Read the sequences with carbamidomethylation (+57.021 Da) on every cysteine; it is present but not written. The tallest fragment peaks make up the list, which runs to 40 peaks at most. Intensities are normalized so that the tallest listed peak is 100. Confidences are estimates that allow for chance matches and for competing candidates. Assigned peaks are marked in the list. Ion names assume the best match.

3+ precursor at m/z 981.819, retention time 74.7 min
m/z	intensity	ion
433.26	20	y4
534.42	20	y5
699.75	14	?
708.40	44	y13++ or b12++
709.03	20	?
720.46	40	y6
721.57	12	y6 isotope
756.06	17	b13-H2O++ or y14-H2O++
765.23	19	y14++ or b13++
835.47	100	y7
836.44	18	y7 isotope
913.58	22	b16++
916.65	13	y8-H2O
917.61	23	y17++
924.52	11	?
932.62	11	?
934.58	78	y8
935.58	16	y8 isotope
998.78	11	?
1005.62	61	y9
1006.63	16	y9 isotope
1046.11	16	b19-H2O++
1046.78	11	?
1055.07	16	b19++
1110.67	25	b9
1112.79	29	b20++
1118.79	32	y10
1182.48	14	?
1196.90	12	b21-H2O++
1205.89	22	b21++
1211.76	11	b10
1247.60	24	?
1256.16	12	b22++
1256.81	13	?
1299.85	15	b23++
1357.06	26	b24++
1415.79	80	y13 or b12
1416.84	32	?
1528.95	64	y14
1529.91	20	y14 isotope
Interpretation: KEFSLTCMITGFLPAEIAVDWTSNGR (prob. 99%)
Modifications: only the fixed ones
Monoisotopic mass: 2942.4307 Da
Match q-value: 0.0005
Precursor neutral mass: 2942.435 Da

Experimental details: Organisms in this study: Mus musculus and Rattus norvegicus. Sample details: material: brain membrane fraction; genotype: HA-CBLN1 knock-in; treatment: affinity purification with anti-HA-CBLN1; method: Orbitrap Elite, CID top10. Digestion enzyme: trypsin. The fragment scans are low resolution (about ±0.5 m/z).